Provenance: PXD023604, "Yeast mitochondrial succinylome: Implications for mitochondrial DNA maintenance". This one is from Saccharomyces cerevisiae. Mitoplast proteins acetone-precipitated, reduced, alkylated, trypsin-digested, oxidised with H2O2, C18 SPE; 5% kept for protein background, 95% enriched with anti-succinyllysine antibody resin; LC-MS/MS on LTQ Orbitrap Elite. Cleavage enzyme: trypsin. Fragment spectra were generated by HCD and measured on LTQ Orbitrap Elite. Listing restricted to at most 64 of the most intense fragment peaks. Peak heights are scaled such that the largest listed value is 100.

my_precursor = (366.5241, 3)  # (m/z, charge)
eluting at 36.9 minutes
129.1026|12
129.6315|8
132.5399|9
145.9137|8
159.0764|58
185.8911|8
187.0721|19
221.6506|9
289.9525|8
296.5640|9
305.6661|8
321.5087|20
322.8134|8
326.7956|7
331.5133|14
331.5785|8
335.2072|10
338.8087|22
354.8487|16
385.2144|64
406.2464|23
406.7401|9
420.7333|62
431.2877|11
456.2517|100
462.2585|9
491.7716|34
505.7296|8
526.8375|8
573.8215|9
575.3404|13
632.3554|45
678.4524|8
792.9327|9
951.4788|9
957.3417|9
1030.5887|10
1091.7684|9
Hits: {"DAAAHGLK[Succinyl]SK": "fair", "DAAAHGLKSK[Succinyl]": "speculative"}
Too few site-determining ions to place the modification firmly.
Protein match: Aconitate hydratase, mitochondrial (ACO1, P19414) | Residues: 399-408 | Organism: Saccharomyces cerevisiae | Precursor neutral mass: 1096.550 Da
Assigned peaks (first sequence):
462.2585 → y3
575.3404 → y4
632.3554 → y5
385.2144 → y6^2+
420.7333 → y7^2+
456.2517 → y8^2+
491.7716 → y9^2+
187.0721 → b2
129.1026 → y1-18
159.0764 → a2